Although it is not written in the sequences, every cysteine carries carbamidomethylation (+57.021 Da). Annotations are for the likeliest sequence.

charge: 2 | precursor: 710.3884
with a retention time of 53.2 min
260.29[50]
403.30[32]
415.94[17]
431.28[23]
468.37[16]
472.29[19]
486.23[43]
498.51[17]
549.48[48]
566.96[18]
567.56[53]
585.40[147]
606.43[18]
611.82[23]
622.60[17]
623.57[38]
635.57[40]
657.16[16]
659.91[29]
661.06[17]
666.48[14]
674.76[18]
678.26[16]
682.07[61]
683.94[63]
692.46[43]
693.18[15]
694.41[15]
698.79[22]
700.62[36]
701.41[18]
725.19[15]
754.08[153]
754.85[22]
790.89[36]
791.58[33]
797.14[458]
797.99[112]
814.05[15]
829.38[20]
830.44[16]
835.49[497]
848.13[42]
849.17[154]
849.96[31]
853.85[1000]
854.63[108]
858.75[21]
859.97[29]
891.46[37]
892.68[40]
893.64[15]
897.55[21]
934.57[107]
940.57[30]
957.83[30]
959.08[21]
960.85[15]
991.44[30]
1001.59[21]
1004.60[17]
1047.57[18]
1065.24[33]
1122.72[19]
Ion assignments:
  623.57 y5
  835.49 y7 +PD
  934.57 y8 +V
  486.23 b5
  585.40 b6 +V
  797.14 b8 +PD
  567.56 b6-H2O
  797.99 b8+i
Potential peptides:
#1 ATTVIVPDYQLSL 0.99
Intensity explained: 34%; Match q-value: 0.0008; Measured neutral mass: 1418.762 Da; Residues whose order the peaks leave open: A1-I5, P7-D8, Y9-L13

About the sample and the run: Source organism: Bacillus subtilis subsp. subtilis str. 168. Recorded for this sample: strain: 168 trp+; material: cells (intracellular proteins); extract: Lys-C digest; method: LTQ Orbitrap Elite, CID. Ions fragmented via CID. Low-resolution MS/MS; allow 0.5 m/z on fragment masses.